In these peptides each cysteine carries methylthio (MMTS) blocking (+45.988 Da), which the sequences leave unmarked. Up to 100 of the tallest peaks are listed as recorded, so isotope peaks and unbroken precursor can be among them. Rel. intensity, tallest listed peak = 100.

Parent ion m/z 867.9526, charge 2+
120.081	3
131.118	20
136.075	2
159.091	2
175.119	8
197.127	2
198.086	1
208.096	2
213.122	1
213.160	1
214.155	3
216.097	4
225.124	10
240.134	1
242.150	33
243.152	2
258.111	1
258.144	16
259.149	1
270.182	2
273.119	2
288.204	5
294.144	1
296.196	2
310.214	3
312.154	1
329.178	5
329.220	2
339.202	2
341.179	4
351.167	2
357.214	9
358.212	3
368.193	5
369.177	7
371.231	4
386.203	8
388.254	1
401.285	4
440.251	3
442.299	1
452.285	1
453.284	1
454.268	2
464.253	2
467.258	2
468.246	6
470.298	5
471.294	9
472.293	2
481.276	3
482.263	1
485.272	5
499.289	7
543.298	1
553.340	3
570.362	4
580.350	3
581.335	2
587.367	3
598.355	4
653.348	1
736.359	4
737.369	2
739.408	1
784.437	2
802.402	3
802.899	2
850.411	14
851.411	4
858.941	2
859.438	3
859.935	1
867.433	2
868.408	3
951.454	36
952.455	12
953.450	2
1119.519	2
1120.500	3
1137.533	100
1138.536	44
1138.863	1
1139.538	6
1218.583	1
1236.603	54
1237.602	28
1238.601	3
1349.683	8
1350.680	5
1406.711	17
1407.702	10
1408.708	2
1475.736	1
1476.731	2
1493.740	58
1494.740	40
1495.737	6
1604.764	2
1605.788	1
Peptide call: LQSGLVWTNCWLIR
Certainty: 99%
Cleavages seen: 12 of 13; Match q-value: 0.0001; Protein: 2-aminomuconic semialdehyde dehydrogenase (Aldh8a1, D3ZXY4); Protein positions: 438-451
Marked peaks:
m/z 1137.533: y8
m/z 1493.740: y12
m/z 1236.603: y9
m/z 1138.536: y8 M+1
m/z 1494.740: y12 M+1
m/z 951.454: y7
m/z 242.150: b2
m/z 1237.602: y9 M+1
m/z 1406.711: y11
m/z 258.144: SGL internal
m/z 850.411: y6
m/z 952.455: y7 M+1
m/z 225.124: b2-NH3
m/z 1407.702: y11 M+1
m/z 471.294: a5
m/z 357.214: SGLV internal
m/z 386.203: b4
m/z 175.119: y1
m/z 1349.683: y10
m/z 369.177: b4-NH3
m/z 499.289: b5
m/z 1495.737: y12 M+2
m/z 1139.538: y8 M+2
m/z 368.193: b4-H2O
m/z 1350.680: y10 M+1
m/z 329.178: b3
m/z 288.204: y2
m/z 598.355: b6
m/z 851.411: y6 M+1
m/z 736.359: y5
m/z 401.285: y3
m/z 570.362: a6
m/z 216.097: QS internal
m/z 1238.601: y9 M+2
m/z 580.350: b6-H2O
m/z 1120.500: y8-NH3
m/z 859.438: p-NH3²⁺
m/z 587.367: y4
m/z 802.402: y13-H2O²⁺
m/z 214.155: a2
m/z 481.276: b5-H2O
m/z 858.941: p-H2O²⁺
m/z 1604.764: y13-NH3
m/z 243.152: b2 M+1
m/z 802.899: y13-H2O²⁺ M+1
m/z 1476.731: y12-H2O M+1
m/z 581.335: b6-NH3
m/z 273.119: QSG internal
m/z 953.450: y7 M+2
m/z 784.437: b7
m/z 737.369: y5 M+1
m/z 270.182: GLV internal
m/z 159.091: imm(W)
m/z 1119.519: y8-H2O
m/z 1408.708: y11 M+2
m/z 472.293: a5 M+1
m/z 213.160: LV internal
m/z 859.935: p-NH3²⁺ M+1
m/z 1475.736: y12-H2O
m/z 240.134: SGL-H2O internal
m/z 312.154: b3-NH3
m/z 482.263: b5-NH3
m/z 198.086: QS-H2O internal
m/z 1218.583: y9-H2O
m/z 259.149: SGL internal M+1

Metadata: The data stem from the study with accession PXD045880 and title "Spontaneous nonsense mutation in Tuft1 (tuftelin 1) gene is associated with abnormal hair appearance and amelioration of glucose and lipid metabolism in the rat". Origin (species): Rattus norvegicus. Experimental condition: strain: BXH6 recombinant inbred; material: liver; genotype: wild type. Protease used: trypsin. Mass spectrometer: Orbitrap Exploris 480. Fragmentation method: HCD.